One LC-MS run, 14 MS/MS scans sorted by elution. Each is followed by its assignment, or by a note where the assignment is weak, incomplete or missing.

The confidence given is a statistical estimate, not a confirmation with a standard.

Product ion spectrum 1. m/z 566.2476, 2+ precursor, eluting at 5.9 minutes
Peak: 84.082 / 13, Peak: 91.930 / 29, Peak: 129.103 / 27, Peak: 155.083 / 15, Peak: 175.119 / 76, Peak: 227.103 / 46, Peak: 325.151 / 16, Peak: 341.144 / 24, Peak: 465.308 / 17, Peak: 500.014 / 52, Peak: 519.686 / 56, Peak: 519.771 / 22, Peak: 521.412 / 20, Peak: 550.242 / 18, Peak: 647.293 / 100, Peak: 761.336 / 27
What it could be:
* SGPENPGSAC[+57.0215]R | probable, 90%
Modifications: carbamidomethylation on C10
Mass error: +2.8 ppm
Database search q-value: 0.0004
Taxon: Mus musculus
Residues the ladder does not order: S1-E4, G7-C10
Peak identities: 175.119 is y1, 341.144 is PEN internal, 550.242 is y5, 647.293 is y6, 761.336 is y7

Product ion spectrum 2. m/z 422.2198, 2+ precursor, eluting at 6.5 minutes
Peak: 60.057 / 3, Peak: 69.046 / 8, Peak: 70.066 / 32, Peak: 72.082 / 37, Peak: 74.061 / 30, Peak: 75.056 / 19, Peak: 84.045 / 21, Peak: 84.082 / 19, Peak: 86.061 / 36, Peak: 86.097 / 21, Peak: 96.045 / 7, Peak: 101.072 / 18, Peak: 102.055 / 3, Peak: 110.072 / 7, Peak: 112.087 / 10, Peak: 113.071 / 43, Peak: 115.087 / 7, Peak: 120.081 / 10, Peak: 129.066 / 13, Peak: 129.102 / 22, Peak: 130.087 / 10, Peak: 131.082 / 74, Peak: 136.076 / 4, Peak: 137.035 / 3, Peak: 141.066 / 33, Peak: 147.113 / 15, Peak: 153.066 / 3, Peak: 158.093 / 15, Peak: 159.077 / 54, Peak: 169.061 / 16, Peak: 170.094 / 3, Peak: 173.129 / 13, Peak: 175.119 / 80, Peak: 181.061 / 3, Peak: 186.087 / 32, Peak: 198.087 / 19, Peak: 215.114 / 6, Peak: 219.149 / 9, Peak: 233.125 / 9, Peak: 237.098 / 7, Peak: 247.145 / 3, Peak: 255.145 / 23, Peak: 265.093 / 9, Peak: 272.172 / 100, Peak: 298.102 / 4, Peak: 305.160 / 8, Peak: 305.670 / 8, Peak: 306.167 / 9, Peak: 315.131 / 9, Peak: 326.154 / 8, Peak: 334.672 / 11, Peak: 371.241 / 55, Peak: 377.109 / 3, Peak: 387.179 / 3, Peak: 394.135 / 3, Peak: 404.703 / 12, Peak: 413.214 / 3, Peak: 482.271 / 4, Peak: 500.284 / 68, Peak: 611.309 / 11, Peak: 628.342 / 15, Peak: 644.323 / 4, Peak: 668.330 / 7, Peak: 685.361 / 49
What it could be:
* GTGQEVPR | secure, 99%
Modifications: none
Mass error: +0.5 ppm
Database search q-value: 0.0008
Taxon: Mus musculus
Residues the ladder does not order: G1-T2
Peak identities: 70.066 is imm P, 72.082 is imm V, 74.061 is imm T, 84.045 is imm E-H2O, 101.072 is imm Q, 102.055 is imm E, 112.087 is imm R-NH3, 131.082 is a2, 141.066 is b2-H2O, 158.093 is y1-NH3, 159.077 is b2, 175.119 is y1, 186.087 is GQ internal, 198.087 is b3-H2O, 255.145 is y2-NH3, 272.172 is y2, 305.670 is y5-H2O++, 315.131 is GQE internal, 334.672 is y6-NH3++, 371.241 is y3, 413.214 is prec-H2O++, 482.271 is y4-H2O, 500.284 is y4, 628.342 is y5, 685.361 is y6

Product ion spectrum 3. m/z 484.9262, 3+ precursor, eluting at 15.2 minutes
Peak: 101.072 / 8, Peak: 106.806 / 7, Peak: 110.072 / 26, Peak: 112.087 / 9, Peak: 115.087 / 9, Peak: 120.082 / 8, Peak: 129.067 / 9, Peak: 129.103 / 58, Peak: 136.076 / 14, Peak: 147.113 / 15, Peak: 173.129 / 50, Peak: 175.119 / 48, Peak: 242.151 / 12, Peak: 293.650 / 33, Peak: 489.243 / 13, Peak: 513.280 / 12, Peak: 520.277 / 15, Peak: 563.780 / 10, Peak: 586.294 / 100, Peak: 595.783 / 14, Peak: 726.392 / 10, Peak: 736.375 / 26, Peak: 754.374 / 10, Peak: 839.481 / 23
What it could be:
* GLRGEPGSLPNAER | probable, 90%
Modifications: none
Mass error: +6.0 ppm
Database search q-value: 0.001
Taxon: Mus musculus
Residues the ladder does not order: G1-R3, G4-E5, P6-S8, N11-E13
Peak identities: 112.087 is imm R-NH3, 175.119 is y1, 293.650 is y5++, 489.243 is y4, 513.280 is b5, 563.780 is y11++, 586.294 is y5, 726.392 is a8, 736.375 is b8-H2O, 754.374 is b8

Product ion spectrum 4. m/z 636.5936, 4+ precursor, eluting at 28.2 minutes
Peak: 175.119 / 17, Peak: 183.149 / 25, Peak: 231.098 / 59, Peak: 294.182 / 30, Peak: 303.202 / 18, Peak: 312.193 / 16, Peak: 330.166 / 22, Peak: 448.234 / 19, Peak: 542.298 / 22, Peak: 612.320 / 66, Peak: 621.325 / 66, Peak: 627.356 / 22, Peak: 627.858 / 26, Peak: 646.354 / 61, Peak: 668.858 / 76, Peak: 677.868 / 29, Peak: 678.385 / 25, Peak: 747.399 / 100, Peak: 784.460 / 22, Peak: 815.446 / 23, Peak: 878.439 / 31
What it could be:
* ALGSHVIHSTHTLPLTMTSQQGVK | probable, 90%
Modifications: none
Mass error: +5.0 ppm
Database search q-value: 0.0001
Taxon: Mus musculus
Residues the ladder does not order: A1-I7, S9-T12, P14-T16, S19-Q21, G22-K24
Peak identities: 294.182 is TLP-H2O internal, 303.202 is y3, 312.193 is TLP internal, 448.234 is b5-H2O, 542.298 is y5-NH3, 612.320 is b12-H2O++, 621.325 is b12++, 646.354 is y6, 668.858 is b13-H2O++, 677.868 is b13++, 678.385 is b7, 747.399 is y7, 815.446 is b8, 878.439 is y8

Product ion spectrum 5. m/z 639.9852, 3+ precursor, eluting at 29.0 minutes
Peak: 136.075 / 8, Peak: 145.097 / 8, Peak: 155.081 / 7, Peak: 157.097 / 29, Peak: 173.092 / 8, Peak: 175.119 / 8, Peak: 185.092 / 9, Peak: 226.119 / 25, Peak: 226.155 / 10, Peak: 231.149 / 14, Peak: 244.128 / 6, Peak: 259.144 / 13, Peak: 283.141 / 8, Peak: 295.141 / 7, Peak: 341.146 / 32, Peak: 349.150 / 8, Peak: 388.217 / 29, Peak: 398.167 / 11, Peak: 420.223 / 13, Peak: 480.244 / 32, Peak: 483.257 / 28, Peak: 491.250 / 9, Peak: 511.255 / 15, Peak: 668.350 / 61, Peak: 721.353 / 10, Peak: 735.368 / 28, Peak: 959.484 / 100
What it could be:
* GVSGFPGADGIPGHPGQGGPR at M+1 | probable, 90%
Modifications: none
Residues the ladder does not order: G1-V2, G4-F5, P6-I11, P12-H14, P15-P20
Peak identities: 155.081 is PG internal, 157.097 is b2, 175.119 is y1, 226.119 is b3-H2O, 244.128 is b3, 283.141 is b4-H2O, 341.146 is PGAD internal, 398.167 is PGADG internal, 480.244 is y10++, 511.255 is PGADGI internal, 668.350 is y7, 735.368 is y16++, 959.484 is y10

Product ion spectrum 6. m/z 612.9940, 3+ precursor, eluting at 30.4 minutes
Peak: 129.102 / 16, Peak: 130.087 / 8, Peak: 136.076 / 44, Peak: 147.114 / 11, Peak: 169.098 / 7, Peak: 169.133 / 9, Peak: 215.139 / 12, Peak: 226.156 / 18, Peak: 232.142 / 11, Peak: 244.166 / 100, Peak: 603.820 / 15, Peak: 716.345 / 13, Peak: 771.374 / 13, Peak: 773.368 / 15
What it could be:
* KEESGKNIQQSNHLPK | uncertain, 60%
Peak identities: 129.102 is y1-H2O, 130.087 is y1-NH3, 147.114 is y1, 226.156 is y2-H2O, 244.166 is y2, 773.368 is b7

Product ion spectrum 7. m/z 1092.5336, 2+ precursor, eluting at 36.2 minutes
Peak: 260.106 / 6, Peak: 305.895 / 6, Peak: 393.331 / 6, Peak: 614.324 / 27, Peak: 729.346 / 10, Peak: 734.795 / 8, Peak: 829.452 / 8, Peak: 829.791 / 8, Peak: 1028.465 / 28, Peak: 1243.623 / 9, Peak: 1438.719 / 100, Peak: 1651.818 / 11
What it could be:
* VC[+57.0215]TTAGGVPVTLPSDDTPSGPR | probable, 90%
Modifications: carbamidomethylation on C2
Mass error: -0.1 ppm
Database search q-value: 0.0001
Taxon: Mus musculus
Residues the ladder does not order: V1-C2, T3-A5, G6-V8, P9-L12, P13-D15, T17-R22
Peak identities: 260.106 is b2, 614.324 is y6, 729.346 is y7, 1028.465 is y10, 1438.719 is y14, 1651.818 is y17

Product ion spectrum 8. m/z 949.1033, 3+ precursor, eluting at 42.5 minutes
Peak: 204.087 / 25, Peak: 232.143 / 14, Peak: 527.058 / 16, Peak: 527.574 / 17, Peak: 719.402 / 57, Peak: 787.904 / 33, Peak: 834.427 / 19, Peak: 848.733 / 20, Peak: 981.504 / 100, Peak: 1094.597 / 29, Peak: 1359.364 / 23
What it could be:
* SNTHDDC[+57.0215]QVTNPSTGHLFDLSSLSGR | uncertain, 60%
Peak identities: 232.143 is y2, 719.402 is y7, 834.427 is y8, 981.504 is y9, 1094.597 is y10

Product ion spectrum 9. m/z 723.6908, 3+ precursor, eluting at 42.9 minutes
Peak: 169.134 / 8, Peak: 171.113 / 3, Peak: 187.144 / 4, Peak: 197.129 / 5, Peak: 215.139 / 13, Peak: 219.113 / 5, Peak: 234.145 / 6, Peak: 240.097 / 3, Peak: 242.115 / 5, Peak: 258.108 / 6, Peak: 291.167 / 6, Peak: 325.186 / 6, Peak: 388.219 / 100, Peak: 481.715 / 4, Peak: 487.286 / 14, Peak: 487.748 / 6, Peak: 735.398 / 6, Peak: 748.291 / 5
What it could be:
* ITYGETGGNSPVQEFTVPGSK at M+1 | probable, 90%
Modifications: none
Residues the ladder does not order: I1-T2, Y3-E14, F15-T16, S20-K21
Peak identities: 187.144 is a2, 197.129 is b2-H2O, 215.139 is b2, 234.145 is y2, 240.097 is QE-H2O internal, 242.115 is PGS internal, 258.108 is QE internal, 291.167 is y3, 325.186 is PVQ internal, 388.219 is y4, 487.286 is y5, 487.748 is y9-H2O++, 735.398 is y7

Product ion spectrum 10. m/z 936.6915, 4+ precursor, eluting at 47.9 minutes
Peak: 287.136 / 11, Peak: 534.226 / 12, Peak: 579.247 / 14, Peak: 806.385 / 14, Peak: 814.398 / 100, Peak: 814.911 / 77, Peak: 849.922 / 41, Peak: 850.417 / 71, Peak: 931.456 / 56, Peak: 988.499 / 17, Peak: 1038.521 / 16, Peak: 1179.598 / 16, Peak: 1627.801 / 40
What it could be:
* AYSQEEITQGLEM[+15.9949]GDTLYAPYSTHFQLQNHQK | uncertain, 60%
Peak identities: 287.136 is TQG internal, 579.247 is b5, 814.398 is y13++, 849.922 is y14++, 850.417 is y14++ 13C, 931.456 is y15++, 1038.521 is y17++, 1179.598 is y9, 1627.801 is y13

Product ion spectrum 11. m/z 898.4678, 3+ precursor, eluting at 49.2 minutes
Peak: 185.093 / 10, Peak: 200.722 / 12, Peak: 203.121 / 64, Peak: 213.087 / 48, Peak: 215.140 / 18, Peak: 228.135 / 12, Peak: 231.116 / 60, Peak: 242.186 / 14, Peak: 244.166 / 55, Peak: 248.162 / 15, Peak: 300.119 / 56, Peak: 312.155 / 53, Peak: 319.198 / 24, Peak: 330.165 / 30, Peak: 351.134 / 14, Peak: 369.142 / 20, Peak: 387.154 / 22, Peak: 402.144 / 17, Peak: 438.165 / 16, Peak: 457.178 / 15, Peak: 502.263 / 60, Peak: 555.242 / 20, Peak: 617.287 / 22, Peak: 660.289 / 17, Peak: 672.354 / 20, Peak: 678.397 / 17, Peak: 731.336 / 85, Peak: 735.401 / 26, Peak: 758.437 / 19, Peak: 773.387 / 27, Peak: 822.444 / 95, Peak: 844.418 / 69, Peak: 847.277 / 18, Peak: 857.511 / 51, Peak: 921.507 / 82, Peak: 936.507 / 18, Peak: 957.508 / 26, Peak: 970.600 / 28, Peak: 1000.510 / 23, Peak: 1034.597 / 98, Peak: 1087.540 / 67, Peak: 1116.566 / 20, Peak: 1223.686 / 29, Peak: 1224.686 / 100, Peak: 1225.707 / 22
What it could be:
* TGPM[+15.9949]KEINLSPDSSSVIVSGLM[+15.9949]VATK | probable, 90%
Modifications: oxidation on M4 and oxidation on M22
Mass error: +5.7 ppm
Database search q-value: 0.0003
Taxon: Mus musculus
Residues the ladder does not order: T1-E6, N8-L9, P11-V16, L21-V23, T25-K26
Peak identities: 228.135 is a3, 248.162 is y2, 300.119 is SPD internal, 319.198 is y3, 387.154 is SPDS internal, 660.289 is b6, 678.397 is y6, 735.401 is y7, 758.437 is y8-CH4SO, 773.387 is b7, 822.444 is y8, 857.511 is y9-CH4SO, 921.507 is y9, 1000.510 is b9, 1034.597 is y10, 1087.540 is b10

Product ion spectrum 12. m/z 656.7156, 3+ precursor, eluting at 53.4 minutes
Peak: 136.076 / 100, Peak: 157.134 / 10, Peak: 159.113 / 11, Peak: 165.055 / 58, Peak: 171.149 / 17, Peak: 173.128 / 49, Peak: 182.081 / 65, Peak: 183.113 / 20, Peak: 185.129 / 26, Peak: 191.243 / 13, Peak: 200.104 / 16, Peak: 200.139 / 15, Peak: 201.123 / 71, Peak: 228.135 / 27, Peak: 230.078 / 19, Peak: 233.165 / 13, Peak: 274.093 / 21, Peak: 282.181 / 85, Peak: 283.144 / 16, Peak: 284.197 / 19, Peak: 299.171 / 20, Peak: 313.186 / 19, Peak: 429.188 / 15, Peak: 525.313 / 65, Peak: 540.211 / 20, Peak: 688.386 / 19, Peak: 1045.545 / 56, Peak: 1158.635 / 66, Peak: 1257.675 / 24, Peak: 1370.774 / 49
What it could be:
* ISVVQALVLTQQYHQLK | probable, 90%
Modifications: none
Mass error: +2.3 ppm
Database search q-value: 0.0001
Residues the ladder does not order: I1-S2, V3-A6, T10-Q12, H14-K17
Peak identities: 136.076 is imm Y, 157.134 is AL-CO internal, 173.128 is a2, 183.113 is b2-H2O, 185.129 is AL internal, 200.104 is QA internal, 200.139 is VQ-CO internal, 201.123 is b2, 228.135 is VQ internal, 282.181 is b3-H2O, 284.197 is ALV internal, 299.171 is VQA internal, 313.186 is QAL internal, 429.188 is QYH internal, 525.313 is y4, 688.386 is y5, 1045.545 is y8, 1158.635 is y9, 1257.675 is y10, 1370.774 is y11

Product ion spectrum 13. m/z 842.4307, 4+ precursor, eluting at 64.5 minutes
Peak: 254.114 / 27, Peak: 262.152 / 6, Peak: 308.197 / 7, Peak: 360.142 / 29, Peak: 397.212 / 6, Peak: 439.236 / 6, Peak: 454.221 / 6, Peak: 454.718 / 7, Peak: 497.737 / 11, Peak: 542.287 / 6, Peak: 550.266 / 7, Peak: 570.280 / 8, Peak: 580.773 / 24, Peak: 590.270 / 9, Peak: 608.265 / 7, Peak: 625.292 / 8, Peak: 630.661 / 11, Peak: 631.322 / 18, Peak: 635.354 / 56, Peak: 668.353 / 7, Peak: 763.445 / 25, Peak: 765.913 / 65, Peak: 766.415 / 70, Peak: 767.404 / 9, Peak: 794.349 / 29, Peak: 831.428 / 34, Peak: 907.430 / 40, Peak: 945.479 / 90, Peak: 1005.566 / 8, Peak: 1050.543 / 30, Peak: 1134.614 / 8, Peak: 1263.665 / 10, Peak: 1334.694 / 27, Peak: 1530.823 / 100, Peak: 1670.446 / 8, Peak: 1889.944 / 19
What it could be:
* NDKSYWLSTTAPLPMMPVAEEEIKPYISR | secure, 99%
Modifications: none
Mass error: +7.7 ppm
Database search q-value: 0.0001
Taxon: Mus musculus
Residues the ladder does not order: N1-Y5, T9-A11, P14-M15, P17-V18, E22-I23, P25-I27, S28-R29
Peak identities: 262.152 is y2, 308.197 is PLP internal, 360.142 is PMM internal, 439.236 is PLPM internal, 454.221 is b7++, 454.718 is b7++ 13C, 497.737 is b8++, 550.266 is SYWL internal, 570.280 is PLPMM internal, 590.270 is b10-NH3++, 608.265 is b5, 625.292 is b11-H2O++, 630.661 is y16+++, 635.354 is y5, 668.353 is y17+++, 763.445 is y6, 765.913 is y13++, 766.415 is y13++ 13C, 794.349 is b6, 831.428 is y14++, 907.430 is b7, 945.479 is y16++, 1005.566 is y8, 1050.543 is y18++, 1134.614 is y9, 1263.665 is y10, 1334.694 is y11, 1530.823 is y13, 1889.944 is y16

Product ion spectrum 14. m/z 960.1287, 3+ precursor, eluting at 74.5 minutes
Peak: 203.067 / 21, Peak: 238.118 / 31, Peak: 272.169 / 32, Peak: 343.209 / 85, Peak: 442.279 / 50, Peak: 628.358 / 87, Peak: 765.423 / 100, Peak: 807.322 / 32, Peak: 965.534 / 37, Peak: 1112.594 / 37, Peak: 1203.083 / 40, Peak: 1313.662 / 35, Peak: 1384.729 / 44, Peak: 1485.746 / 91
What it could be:
* TGLDSPTGFDSSDITANSFTVHWVAPR | probable, 90%
Modifications: none
Mass error: +2.5 ppm
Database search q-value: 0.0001
Taxon: Mus musculus
Residues the ladder does not order: T1-S5, P6-I14, N17-S18, T20-V21, P26-R27
Peak identities: 203.067 is DS internal, 272.169 is y2, 343.209 is y3, 442.279 is y4, 628.358 is y5, 765.423 is y6, 965.534 is y8, 1112.594 is y9, 1203.083 is y22++, 1313.662 is y11, 1384.729 is y12, 1485.746 is y13

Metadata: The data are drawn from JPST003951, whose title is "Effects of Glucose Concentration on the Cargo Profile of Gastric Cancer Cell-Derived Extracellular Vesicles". Species of origin: Mus musculus. Proteins were digested with trypsin. What were the spectra measured on? Q Exactive.